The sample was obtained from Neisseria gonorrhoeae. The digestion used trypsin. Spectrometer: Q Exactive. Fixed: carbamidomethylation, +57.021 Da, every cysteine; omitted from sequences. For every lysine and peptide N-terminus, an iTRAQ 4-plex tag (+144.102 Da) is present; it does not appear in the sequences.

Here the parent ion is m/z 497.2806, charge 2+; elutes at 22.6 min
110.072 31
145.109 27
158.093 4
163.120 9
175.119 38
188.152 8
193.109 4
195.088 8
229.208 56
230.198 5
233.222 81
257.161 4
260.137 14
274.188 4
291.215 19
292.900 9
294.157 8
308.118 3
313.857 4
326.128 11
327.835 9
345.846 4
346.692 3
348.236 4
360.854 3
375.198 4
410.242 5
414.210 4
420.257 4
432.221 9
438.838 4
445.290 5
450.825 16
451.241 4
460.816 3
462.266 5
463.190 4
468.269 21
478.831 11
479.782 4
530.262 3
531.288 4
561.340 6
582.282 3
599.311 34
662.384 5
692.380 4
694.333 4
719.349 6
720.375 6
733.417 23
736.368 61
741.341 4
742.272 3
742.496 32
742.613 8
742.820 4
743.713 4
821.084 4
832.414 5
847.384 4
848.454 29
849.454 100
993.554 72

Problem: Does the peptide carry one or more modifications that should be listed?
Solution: Negative.

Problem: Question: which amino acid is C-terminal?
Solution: Arginine, symbol R.

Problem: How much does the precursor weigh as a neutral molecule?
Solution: Evaluating 2 × (m/z − 1.00728) gives 992.547 Da.

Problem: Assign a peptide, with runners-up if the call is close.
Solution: LHMGHVR (99%)

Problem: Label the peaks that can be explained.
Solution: H immonium at 110.072, tag ion at 145.109, y1-NH3 at 158.093, y1 at 175.119, a1 at 230.198, y2-NH3 at 257.161, y2 at 274.188, internal GHV at 294.157, internal HMG at 326.128, y4-NH3 at 451.241, internal HMGH at 463.190, y4 at 468.269, y5-NH3 at 582.282, y5 at 599.311, a5 at 692.380, b5 at 720.375, y6 at 736.368, prec at 993.554
Probably co-isolated: DATVTSVR (2+, m/z 496.78): b3 at 432.221, y4 at 462.266, b4 at 531.288, y5 at 561.340, y6 at 662.384, y7 at 733.417